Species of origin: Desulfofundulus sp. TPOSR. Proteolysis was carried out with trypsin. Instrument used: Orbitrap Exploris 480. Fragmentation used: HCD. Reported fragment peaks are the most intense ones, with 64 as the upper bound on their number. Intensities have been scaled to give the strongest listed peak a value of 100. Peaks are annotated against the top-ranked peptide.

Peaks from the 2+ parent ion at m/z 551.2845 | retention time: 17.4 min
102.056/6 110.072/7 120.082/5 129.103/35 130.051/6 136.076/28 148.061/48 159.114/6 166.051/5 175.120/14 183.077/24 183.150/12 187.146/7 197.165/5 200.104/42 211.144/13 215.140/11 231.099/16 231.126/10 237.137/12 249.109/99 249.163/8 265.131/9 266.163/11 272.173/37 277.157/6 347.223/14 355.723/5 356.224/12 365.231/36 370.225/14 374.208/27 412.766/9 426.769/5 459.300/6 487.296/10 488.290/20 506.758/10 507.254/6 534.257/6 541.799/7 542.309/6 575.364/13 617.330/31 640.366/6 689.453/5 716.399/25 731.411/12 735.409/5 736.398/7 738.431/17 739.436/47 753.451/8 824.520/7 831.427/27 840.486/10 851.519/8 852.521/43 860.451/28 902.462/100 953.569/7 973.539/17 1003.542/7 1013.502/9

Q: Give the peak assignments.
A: y1 +R (175.120), y4 +ELA (488.290), y5 +E (617.330), y6 +V (716.399), y7 +D (831.427), y8 +A (902.462), b2 +AQ (200.104), y9-NH3 (1013.502), y9-H2O(2+) (506.758), y9-NH3(2+) (507.254), b2-NH3 (183.077), E immonium (102.056)

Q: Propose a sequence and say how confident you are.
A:
#1 AQADVEELAR 0.99

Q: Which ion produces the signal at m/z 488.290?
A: The peak at m/z 488.290 is assigned to y4, which represents the last 4 residues (ELAR), charge 1+.

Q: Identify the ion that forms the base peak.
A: m/z 902.462 represents y8, namely the last 8 residues (ADVEELAR), charge 1+.

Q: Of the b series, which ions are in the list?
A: b2.